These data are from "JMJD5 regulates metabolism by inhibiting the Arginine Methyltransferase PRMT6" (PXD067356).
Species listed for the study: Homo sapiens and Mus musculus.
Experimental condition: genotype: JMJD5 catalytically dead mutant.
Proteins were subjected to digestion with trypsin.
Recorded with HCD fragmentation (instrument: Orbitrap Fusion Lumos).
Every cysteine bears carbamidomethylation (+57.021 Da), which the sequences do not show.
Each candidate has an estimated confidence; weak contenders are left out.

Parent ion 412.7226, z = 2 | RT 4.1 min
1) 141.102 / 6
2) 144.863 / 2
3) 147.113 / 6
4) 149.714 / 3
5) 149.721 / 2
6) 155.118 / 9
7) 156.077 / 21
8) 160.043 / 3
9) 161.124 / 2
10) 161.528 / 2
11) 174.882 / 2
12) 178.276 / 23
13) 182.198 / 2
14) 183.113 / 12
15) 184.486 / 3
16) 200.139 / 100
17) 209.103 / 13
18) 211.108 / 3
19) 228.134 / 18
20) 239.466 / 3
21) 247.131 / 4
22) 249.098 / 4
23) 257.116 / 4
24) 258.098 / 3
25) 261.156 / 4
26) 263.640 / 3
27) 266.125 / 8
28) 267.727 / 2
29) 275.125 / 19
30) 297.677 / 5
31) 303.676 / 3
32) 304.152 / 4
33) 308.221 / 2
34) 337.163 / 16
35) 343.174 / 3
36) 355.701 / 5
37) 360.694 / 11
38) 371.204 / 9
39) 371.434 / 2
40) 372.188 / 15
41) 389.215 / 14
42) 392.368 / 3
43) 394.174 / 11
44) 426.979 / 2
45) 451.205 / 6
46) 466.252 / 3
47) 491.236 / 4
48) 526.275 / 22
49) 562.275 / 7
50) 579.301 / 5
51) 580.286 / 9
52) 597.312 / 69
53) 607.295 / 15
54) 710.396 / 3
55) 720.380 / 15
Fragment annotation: {"y1 +K": 147.113, "y2 +N": 261.156, "y3 +Q": 389.215, "y4 +H": 526.275, "y4++": 263.640, "y5 +A": 597.312, "y6 +I": 710.396, "y6++": 355.701, "b2 +NI": 228.134, "y3-H2O": 371.204, "y3-NH3": 372.188, "y5-NH3": 580.286, "b2-NH3": 211.108, "a2": 200.139, "int(AH)": 209.103, "int(HQ)": 266.125, "int(AHQ)": 337.163, "int(AHQN)": 451.205}
Leading candidate: NIAHQNK
Est. probability: 99%
PTMs: none | Molecular formula: C34H57N13O11 | Monoisotopic mass: 823.4300 Da | Matched intensity: 59% | Cleavages seen: 6 of 6 | From protein: Protein deacetylase HDAC6 (HDAC6, Q9UBN7) | Position in protein: 1200-1206 | Neutral mass: 823.431 Da | Residues whose order the peaks leave open: none